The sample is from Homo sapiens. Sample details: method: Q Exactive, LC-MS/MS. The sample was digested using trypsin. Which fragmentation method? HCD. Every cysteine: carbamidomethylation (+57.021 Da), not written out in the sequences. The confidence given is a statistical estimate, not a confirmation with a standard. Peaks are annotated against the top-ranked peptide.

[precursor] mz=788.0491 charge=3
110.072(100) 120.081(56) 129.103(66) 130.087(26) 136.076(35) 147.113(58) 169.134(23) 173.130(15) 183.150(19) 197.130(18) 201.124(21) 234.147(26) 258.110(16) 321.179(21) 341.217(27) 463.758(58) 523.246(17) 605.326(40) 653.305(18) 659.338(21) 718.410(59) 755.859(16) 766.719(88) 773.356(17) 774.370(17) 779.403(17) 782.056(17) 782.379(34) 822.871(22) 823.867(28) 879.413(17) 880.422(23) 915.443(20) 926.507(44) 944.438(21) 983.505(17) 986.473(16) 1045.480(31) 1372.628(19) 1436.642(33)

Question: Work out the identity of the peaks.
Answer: imm. H at 110.07, precursor-CH4SO+++ at 766.72, y1-H2O at 129.10, y8 at 718.41, y10++ at 463.76, y1 at 147.11, y10 at 926.51, y7 at 605.33, imm. Y at 136.08, precursor-NH3+++ at 782.38, b11 at 1436.64, b8 at 1045.48, y2 at 234.15, y1-NH3 at 130.09, a2 at 169.13, b13++ at 822.87, y3 at 321.18, b7 at 944.44, y13++ at 659.34, b10++ at 653.31, b2 at 197.13, precursor-H2O+++ at 782.06, b8++ at 523.25, y15++ at 774.37, b14++ at 879.41

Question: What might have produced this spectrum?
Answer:
* PVM[Oxidation]ERWETPYMHALAAAASSK	99%

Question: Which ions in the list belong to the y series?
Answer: y1, y2, y3, y7, y8, y10, y13 and y15.

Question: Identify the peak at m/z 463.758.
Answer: Ion: y10++. m/z: 463.758. Corresponds to the last 10 residues (HALAAAASSK), charge 2+.

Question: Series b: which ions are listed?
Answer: b2, b7, b8, b10, b11, b13 and b14.